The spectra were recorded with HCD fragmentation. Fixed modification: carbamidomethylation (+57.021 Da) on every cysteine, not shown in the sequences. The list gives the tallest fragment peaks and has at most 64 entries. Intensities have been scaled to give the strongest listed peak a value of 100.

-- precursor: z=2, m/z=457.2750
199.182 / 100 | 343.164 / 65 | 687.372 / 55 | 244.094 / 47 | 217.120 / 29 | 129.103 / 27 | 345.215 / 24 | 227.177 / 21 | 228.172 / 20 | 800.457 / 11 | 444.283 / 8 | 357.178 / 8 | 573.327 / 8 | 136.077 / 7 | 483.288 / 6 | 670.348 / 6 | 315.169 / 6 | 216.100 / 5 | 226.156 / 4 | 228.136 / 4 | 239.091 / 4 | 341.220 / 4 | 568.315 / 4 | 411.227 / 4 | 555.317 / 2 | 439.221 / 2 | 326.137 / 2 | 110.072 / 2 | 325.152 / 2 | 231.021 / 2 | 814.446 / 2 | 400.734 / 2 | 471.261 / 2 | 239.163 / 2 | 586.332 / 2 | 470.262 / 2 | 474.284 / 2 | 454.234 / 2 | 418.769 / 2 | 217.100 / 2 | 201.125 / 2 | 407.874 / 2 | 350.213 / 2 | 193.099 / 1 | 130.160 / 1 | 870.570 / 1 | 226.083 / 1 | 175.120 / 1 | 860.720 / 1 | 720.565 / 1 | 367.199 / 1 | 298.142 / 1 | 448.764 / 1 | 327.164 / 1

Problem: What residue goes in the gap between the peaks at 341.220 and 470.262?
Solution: The gap is 129.042, which matches glutamate (E), residue mass 129.043.

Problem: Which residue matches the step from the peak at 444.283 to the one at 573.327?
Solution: Here the gap is 129.044, a match for glutamate (E) with its residue mass of 129.043.

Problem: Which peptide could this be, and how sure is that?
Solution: IINEVKPT
Est. probability: 99%

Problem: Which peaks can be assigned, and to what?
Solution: 199.182 = a_2+, 216.100 = internal NE-CO, 217.120 = y_2+, 226.083 = internal NE-H2O, 226.156 = internal KP, 227.177 = b_2+, 228.136 = internal IN, 228.172 = internal VK, 244.094 = internal NE, 325.152 = internal NEV-H2O, 341.220 = b_3+, 343.164 = internal NEV, 345.215 = y_3+, 357.178 = internal INE, 400.734 = y_7++, 444.283 = y_4+, 448.764 = precursor-NH3++, 470.262 = b_4+, 471.261 = internal NEVK, 555.317 = y_5-H2O+, 573.327 = y_5+, 670.348 = y_6-NH3+, 687.372 = y_6+, 800.457 = y_7+

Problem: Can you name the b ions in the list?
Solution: b2, b3 and b4.

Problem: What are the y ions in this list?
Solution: y2, y3, y4, y5, y6 and y7.

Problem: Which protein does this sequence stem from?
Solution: GDP-mannose 4,6 dehydratase (GMDS, O60547), residues 96 to 103.

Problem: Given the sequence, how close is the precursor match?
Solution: Error +8.1 ppm vs. calculated m/z 457.2713.